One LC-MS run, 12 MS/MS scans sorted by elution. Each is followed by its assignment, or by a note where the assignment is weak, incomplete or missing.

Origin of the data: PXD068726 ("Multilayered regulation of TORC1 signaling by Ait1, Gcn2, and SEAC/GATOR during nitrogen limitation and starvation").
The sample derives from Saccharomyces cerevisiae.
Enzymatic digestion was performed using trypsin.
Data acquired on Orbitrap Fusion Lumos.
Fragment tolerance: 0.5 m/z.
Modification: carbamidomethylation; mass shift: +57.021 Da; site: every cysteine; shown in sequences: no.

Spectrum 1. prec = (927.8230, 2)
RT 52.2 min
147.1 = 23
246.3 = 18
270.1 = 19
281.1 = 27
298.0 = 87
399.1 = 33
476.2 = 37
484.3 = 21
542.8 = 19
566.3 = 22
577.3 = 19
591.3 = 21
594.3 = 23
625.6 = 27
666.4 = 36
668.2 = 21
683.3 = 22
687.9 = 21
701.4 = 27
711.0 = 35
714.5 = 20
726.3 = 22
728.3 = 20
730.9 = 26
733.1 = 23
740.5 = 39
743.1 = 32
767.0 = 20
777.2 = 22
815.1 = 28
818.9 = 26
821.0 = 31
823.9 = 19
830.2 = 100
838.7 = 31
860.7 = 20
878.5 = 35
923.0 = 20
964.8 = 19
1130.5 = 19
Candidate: HCTIS(+79.97)SDTDS(+79.97)DSGNAK, probability 0.25 or HCTISS(+79.97)DTDS(+79.97)DSGNAK, probability 0.20 or HCTISSDT(+79.97)DS(+79.97)DSGNAK, probability 0.10 or HCTIS(+79.97)S(+79.97)DTDSDSGNAK, probability 0.10
The fragments leave the site open.
Fragment annotation, taking the likeliest candidate: {"298.0": "b2", "476.2": "y5", "878.5": "parent-98^2", "399.1": "b3", "147.1": "y1", "591.3": "y6", "668.2": "b6-98", "484.3": "a4", "270.1": "a2"}

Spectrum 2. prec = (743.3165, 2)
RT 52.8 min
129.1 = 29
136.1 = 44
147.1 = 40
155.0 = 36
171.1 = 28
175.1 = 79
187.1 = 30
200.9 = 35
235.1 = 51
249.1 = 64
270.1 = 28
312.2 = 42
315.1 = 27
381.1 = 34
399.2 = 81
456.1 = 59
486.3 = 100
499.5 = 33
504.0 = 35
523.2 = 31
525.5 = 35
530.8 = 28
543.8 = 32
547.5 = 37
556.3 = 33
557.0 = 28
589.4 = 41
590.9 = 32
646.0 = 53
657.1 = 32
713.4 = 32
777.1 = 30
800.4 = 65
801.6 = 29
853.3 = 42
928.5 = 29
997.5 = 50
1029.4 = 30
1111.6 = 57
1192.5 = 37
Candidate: FENS(+79.97)QSNLSSHR, probability 0.95
Precursor error: +9.4 ppm | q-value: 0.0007 | Order not fixed by the main ion series: F1-S4, N7-L8
Fragment annotation: {"486.3": "y4", "399.2": "y3", "175.1": "y1", "800.4": "y7", "249.1": "a2", "997.5": "y9-98", "312.2": "y2", "499.5": "y9-98^2", "556.3": "y10-98^2", "713.4": "y6", "928.5": "y8", "801.6": "y7 isotope"}

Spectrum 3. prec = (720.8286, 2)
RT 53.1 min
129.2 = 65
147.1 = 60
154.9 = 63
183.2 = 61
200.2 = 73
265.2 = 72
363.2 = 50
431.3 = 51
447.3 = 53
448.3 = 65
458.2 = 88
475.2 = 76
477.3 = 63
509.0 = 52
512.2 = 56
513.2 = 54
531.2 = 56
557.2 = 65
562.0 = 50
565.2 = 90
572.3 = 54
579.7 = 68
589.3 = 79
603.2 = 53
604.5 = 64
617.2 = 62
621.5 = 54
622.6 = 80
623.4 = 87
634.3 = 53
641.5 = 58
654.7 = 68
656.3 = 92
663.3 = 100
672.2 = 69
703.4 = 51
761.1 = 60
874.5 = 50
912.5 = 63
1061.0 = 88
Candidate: QAT(+79.97)PTTTAAANGEK, probability 0.90 or QATPT(+79.97)TTAAANGEK, probability 0.05
The fragments leave the site open.
Precursor error: +9.2 ppm | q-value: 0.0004 | Order not fixed by the main ion series: Q1-A2, T3-A8, N11-E13
Fragment annotation, taking the likeliest candidate: {"589.3": "y6", "200.2": "b2", "672.2": "parent-98^2", "129.2": "y1-18", "147.1": "y1", "621.5": "y12^2", "447.3": "y4", "363.2": "b3-18"}

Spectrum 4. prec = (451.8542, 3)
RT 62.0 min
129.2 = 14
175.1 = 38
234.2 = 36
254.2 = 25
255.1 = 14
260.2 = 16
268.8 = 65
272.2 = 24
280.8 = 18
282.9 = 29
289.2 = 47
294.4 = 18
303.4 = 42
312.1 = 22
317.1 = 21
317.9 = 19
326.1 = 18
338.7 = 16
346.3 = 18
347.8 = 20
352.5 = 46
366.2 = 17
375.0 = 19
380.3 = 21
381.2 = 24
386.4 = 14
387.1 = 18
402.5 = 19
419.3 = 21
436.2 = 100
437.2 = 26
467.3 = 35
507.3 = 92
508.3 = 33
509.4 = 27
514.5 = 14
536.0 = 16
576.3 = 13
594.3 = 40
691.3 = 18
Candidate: S(+79.97)ATRS(+79.97)PSAFNR, probability 0.75 or SAT(+79.97)RS(+79.97)PSAFNR, probability 0.10 or S(+79.97)AT(+79.97)RSPSAFNR, probability 0.10
The fragments leave the site open.
Fragment annotation, taking the likeliest candidate: {"436.2": "y3", "507.3": "y4", "289.2": "y2", "594.3": "y5", "175.1": "y1", "508.3": "y4 isotope", "437.2": "y3 isotope", "254.2": "y4^2", "272.2": "y2-17", "312.1": "a3", "346.3": "y6^2", "691.3": "y6", "576.3": "y5-18"}

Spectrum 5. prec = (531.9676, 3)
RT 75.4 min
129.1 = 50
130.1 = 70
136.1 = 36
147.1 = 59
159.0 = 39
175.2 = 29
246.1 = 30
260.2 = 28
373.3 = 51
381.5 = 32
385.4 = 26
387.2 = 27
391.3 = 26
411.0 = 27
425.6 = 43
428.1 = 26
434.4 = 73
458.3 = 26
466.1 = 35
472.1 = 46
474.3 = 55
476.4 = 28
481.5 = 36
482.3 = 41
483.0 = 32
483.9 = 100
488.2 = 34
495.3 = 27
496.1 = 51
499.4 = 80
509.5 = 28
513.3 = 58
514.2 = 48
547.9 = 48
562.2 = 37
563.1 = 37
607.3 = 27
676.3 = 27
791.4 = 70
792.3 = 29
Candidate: LRKDSNT(+79.97)NIVLLK, probability 0.80 or LRKDS(+79.97)NTNIVLLK, probability 0.20
The fragments leave the site open.
Fragment annotation, taking the likeliest candidate: {"499.4": "parent-98^3", "147.1": "y1", "513.3": "b4", "373.3": "y3", "129.1": "y1-18", "472.1": "y4", "562.2": "b9^2 or b10-98^2", "260.2": "y2", "495.3": "b4-18"}

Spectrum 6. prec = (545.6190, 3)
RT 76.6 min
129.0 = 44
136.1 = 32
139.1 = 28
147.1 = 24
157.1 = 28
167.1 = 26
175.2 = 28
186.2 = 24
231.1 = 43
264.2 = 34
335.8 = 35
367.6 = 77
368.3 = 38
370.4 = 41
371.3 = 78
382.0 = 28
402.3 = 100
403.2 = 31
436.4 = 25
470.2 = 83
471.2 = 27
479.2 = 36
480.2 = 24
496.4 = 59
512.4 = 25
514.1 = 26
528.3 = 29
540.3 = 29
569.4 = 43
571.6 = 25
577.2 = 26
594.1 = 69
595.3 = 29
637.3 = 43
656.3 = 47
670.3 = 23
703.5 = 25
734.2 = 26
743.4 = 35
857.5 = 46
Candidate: KGT(+79.97)INPSNSSVVPVR, probability 0.90 or KGTINPS(+79.97)NSSVVPVR, probability 0.10
The fragments leave the site open.
Precursor error: +9.9 ppm | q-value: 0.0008 | Order not fixed by the main ion series: K1-G2, T3-N5, P6-S7, P13-V14
Fragment annotation, taking the likeliest candidate: {"470.2": "y4", "371.3": "y3", "594.1": "b5", "656.3": "y6", "857.5": "y8", "569.4": "y5", "743.4": "y7", "595.3": "b5 isotope", "175.2": "y1", "157.1": "y1-18", "471.2": "y4 isotope", "577.2": "b5-17", "512.4": "y10-18^2", "186.2": "b2"}

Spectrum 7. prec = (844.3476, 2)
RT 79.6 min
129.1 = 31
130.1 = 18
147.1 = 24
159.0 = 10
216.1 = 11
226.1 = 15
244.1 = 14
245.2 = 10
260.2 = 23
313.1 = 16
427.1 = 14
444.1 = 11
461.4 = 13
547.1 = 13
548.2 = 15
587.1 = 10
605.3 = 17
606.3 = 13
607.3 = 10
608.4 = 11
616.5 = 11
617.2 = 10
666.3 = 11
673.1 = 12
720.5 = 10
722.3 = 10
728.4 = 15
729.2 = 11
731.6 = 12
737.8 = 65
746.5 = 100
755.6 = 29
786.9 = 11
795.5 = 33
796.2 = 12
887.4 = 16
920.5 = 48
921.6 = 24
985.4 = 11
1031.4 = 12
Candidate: RS(+79.97)SNY(+79.97)SLDGSNSLK, probability 0.40 or RS(+79.97)SNYS(+79.97)LDGSNSLK, probability 0.20 or RSS(+79.97)NY(+79.97)SLDGSNSLK, probability 0.15 or RSS(+79.97)NYS(+79.97)LDGSNSLK, probability 0.10
The fragments leave the site open.
Fragment annotation, taking the likeliest candidate: {"920.5": "y9", "795.5": "parent-98^2", "129.1": "a1", "921.6": "y9 isotope", "147.1": "y1", "260.2": "y2", "605.3": "y6", "313.1": "b3-98", "226.1": "b2-98", "548.2": "y5", "427.1": "b4-98", "461.4": "y4", "985.4": "b8-98", "720.5": "y7", "722.3": "b13-98^2"}

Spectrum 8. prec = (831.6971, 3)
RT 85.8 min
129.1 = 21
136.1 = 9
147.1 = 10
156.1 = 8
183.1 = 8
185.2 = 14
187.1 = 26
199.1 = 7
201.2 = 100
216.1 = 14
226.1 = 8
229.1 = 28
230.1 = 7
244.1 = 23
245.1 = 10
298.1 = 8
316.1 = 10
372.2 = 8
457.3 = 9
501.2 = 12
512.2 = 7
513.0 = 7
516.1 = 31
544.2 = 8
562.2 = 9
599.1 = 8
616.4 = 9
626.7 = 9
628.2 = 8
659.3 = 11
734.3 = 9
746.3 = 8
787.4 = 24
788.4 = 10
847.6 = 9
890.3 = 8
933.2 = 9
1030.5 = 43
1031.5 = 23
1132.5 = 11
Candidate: DISANTTTSFDET(+79.97)PSTEDEKPK, probability 0.35 or DISANTTTS(+79.97)FDETPSTEDEKPK, probability 0.20 or DISANT(+79.97)TTSFDETPSTEDEKPK, probability 0.10 or DISANTT(+79.97)TSFDETPSTEDEKPK, probability 0.10
The fragments leave the site open.
Fragment annotation, taking the likeliest candidate: {"201.2": "a2", "1030.5": "y9", "516.1": "y9^2", "229.1": "b2", "787.4": "b8-17 or y21-18^3", "1031.5": "y9 isotope", "244.1": "y2", "129.1": "y1-18", "501.2": "b5 or y4", "147.1": "y1", "316.1": "b3", "616.4": "y5", "372.2": "y3", "890.3": "b17-98^2", "298.1": "b3-18", "226.1": "y2-18"}

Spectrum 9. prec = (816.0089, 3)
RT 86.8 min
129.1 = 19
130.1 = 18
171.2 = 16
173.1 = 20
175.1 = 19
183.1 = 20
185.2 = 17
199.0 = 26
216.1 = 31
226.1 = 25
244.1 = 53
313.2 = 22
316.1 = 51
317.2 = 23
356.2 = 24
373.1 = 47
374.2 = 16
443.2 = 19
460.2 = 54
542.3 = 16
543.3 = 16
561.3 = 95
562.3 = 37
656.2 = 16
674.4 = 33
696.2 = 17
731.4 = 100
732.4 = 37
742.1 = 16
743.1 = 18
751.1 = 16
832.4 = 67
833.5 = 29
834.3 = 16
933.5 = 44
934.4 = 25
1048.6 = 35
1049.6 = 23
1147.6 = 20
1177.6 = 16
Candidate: NESNDAEVS(+79.97)ENEDTTGLTSPTR, probability 0.55 or NES(+79.97)NDAEVSENEDTTGLTSPTR, probability 0.40
The fragments leave the site open.
Fragment annotation, taking the likeliest candidate: {"731.4": "y7", "561.3": "y5", "832.4": "y8", "460.2": "y4", "244.1": "b2", "316.1": "b6^2", "373.1": "y3", "933.5": "y9", "732.4": "y7 isotope", "562.3": "y5 isotope", "1048.6": "y10", "674.4": "y6", "216.1": "a2", "833.5": "y8 isotope", "226.1": "b2-18", "934.4": "y9 isotope", "356.2": "y3-17", "1049.6": "y10 isotope", "313.2": "b3-18", "175.1": "y1", "443.2": "y4-17", "1177.6": "y11", "374.2": "y3 isotope"}

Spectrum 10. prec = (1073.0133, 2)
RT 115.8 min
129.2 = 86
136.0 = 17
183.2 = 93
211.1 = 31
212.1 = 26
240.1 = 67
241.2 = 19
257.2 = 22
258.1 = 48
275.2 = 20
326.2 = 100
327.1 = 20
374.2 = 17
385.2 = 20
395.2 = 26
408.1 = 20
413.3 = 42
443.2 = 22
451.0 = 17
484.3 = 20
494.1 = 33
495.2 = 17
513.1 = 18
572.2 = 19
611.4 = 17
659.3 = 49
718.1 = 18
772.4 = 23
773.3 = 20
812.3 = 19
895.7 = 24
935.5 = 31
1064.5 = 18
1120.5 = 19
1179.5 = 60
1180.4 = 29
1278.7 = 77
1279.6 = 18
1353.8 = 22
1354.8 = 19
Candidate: EKPIDSVVDEYLSES(+79.97)VQK, probability 0.75 or EKPIDSVVDEYLS(+79.97)ESVQK, probability 0.20
The fragments leave the site open.
Fragment annotation, taking the likeliest candidate: {"129.2": "y1-18", "1278.7": "y11-98", "240.1": "b2-18", "1179.5": "y10-98", "659.3": "y6-98", "258.1": "b2", "935.5": "y8-98", "1180.4": "y10-98 isotope", "895.7": "y16-98^2 or y15^2", "772.4": "y7-98", "443.2": "y4-98", "257.2": "y2-18", "275.2": "y2", "572.2": "y5-98", "1279.6": "y11-98 isotope", "136.0": "imm Y", "374.2": "y3"}

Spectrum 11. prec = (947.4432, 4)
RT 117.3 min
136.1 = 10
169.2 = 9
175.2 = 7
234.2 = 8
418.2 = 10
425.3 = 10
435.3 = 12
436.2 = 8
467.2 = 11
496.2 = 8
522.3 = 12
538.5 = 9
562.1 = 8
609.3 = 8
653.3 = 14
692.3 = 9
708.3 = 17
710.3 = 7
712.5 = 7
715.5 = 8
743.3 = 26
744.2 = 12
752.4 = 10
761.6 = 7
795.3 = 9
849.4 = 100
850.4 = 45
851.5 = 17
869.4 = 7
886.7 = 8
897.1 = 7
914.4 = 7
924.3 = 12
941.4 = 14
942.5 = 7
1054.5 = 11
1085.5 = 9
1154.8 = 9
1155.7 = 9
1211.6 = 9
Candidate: RQS(+79.97)LAATNYSSNFSSLNSNTNQGTNSIPVMSPYR, probability 0.60
Fragment annotation: {"849.4": "y7", "850.4": "y7 isotope", "653.3": "y5", "435.3": "y3", "522.3": "y4", "467.2": "b4-98", "752.4": "y6", "418.2": "y3-17", "136.1": "imm Y", "425.3": "y7^2", "1085.5": "b9", "234.2": "b4-98^2", "609.3": "b6-98", "175.2": "y1"}

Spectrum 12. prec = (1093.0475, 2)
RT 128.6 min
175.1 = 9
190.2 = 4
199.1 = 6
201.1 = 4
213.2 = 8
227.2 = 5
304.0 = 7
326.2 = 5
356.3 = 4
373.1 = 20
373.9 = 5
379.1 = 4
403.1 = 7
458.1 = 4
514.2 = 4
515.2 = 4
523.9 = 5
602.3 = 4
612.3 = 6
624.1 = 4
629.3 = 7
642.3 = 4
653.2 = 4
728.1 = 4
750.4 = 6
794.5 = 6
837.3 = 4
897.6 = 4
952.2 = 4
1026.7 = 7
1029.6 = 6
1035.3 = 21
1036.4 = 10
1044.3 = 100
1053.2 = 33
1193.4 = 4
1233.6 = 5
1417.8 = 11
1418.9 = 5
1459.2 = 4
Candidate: RFS(+79.97)PSLPSAVSFTVPEVER, probability 0.85
Precursor error: +8.6 ppm | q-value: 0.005 | Order not fixed by the main ion series: R1-L6, P7-S8, A9-V14, P15-E16, V17-E18
Fragment annotation: {"1044.3": "parent-98^2", "373.1": "b3-98", "1417.8": "y13", "175.1": "y1", "403.1": "y3", "629.3": "y5", "750.4": "b6-18", "612.3": "y5-17", "1233.6": "y11", "373.9": "b3-98 isotope", "1418.9": "y13 isotope", "837.3": "a7", "514.2": "y4-18", "952.2": "b8"}